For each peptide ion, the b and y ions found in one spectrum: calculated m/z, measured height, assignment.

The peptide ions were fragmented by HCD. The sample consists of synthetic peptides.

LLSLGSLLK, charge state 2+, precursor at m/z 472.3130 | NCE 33
[147.113, 10%] "y1"
[227.175, 24%] "b2"
[260.197, 13%] "y2"
[314.207, 8%] "b3"
[373.281, 6%] "y3"
[460.313, 5%] "y4"
[517.334, 32%] "y5"
[571.345, 5%] "b6"
[630.419, 15%] "y6"
[717.451, 100%] "y7"
[830.535, 21%] "y8"

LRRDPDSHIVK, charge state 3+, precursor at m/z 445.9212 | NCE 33
[147.113, 23%] "y1"
[213.650, 4%] "b3^2"
[246.181, 12%] "y2"
[271.164, 48%] "b4^2"
[359.265, 2%] "y3"
[377.204, 19%] "b6^2"
[420.720, 10%] "b7^2"
[489.249, 100%] "b8^2"
[541.320, 5%] "b4"
[545.791, 35%] "b9^2"
[583.356, 4%] "y5"
[595.325, 11%] "b10^2"
[753.400, 3%] "b6"
[795.436, 9%] "y7"
[840.432, 1%] "b7"
[977.491, 2%] "b8"

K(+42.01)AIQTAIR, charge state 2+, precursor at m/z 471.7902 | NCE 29
[175.119, 10%] "y1"
[242.150, 57%] "b2"
[288.203, 4%] "y2"
[351.219, 2%] "y6^2"
[355.234, 24%] "b3"
[359.240, 8%] "y3"
[460.288, 29%] "y4"
[483.293, 2%] "b4"
[588.346, 59%] "y5"
[655.377, 1%] "b6"
[701.430, 100%] "y6"
[772.468, 48%] "y7"

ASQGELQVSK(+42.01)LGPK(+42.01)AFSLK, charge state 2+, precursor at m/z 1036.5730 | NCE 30
[147.113, 6%] "y1"
[260.197, 4%] "y2"
[287.135, 4%] "b3"
[344.156, 5%] "b4"
[347.229, 17%] "y3"
[473.199, 14%] "b5"
[494.297, 16%] "y4"
[565.334, 19%] "y5"
[586.283, 15%] "b6"
[714.342, 14%] "b7"
[735.440, 2%] "y6"
[813.410, 13%] "b8"
[832.493, 33%] "y7"
[889.514, 100%] "y8"
[900.442, 4%] "b9"
[1002.598, 46%] "y9"
[1070.548, 4%] "b10"
[1172.704, 22%] "y10"
[1183.632, 7%] "b11"
[1240.653, 2%] "b12"
[1259.736, 84%] "y11"
[1358.804, 41%] "y12"
[1486.863, 21%] "y13"
[1599.947, 11%] "y14"
[1728.990, 1%] "y15"
[1786.011, 2%] "y16"

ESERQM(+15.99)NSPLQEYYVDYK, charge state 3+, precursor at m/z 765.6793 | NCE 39
[147.113, 65%] "y1"
[217.082, 9%] "b2"
[310.176, 100%] "y2"
[425.203, 42%] "y3"
[502.226, 19%] "b4"
[524.271, 29%] "y4"
[538.227, 7%] "b9^2"
[630.284, 13%] "b5"
[687.335, 19%] "y5"
[777.320, 11%] "b6"
[850.398, 18%] "y6"
[891.362, 9%] "b7"
[897.406, 7%] "y14^2"
[978.395, 26%] "b8"
[979.441, 18%] "y7"
[1107.499, 9%] "y8"
[1188.531, 9%] "b10"
[1220.583, 6%] "y9"
[1316.590, 5%] "b11"

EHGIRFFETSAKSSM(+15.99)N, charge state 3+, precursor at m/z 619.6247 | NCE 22
[133.061, 28%] "y1"
[267.109, 50%] "b2"
[444.230, 6%] "b7^2"
[508.751, 22%] "b8^2"
[559.275, 17%] "b9^2"
[582.255, 11%] "y5"
[602.791, 11%] "b10^2"
[653.292, 17%] "y6"
[710.830, 6%] "y12^2"
[740.324, 17%] "y7"
[767.372, 6%] "y13^2"
[795.883, 100%] "y14^2"
[841.372, 17%] "y8"
[862.907, 11%] "b15^2"
[970.415, 6%] "y9"

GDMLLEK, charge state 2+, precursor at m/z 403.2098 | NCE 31
[147.113, 68%] "y1"
[173.056, 34%] "b2"
[251.665, 2%] "y4^2"
[276.155, 70%] "y2"
[304.096, 18%] "b3"
[317.186, 3%] "y5^2"
[389.239, 99%] "y3"
[417.180, 2%] "b4"
[502.324, 100%] "y4"
[633.364, 60%] "y5"
[748.391, 2%] "y6"

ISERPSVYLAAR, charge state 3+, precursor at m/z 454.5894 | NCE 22
[201.123, 5%] "b2"
[215.642, 3%] "y4^2"
[246.156, 3%] "y2"
[297.174, 7%] "y5^2"
[317.193, 17%] "y3"
[335.680, 1%] "b6^2"
[385.214, 4%] "b7^2"
[430.277, 16%] "y4"
[466.745, 6%] "b8^2"
[516.801, 2%] "y9^2"
[523.287, 2%] "b9^2"
[581.322, 28%] "y10^2"
[593.341, 10%] "y5"
[624.838, 100%] "y11^2"
[670.352, 3%] "b6"
[769.420, 10%] "b7"
[932.484, 4%] "b8"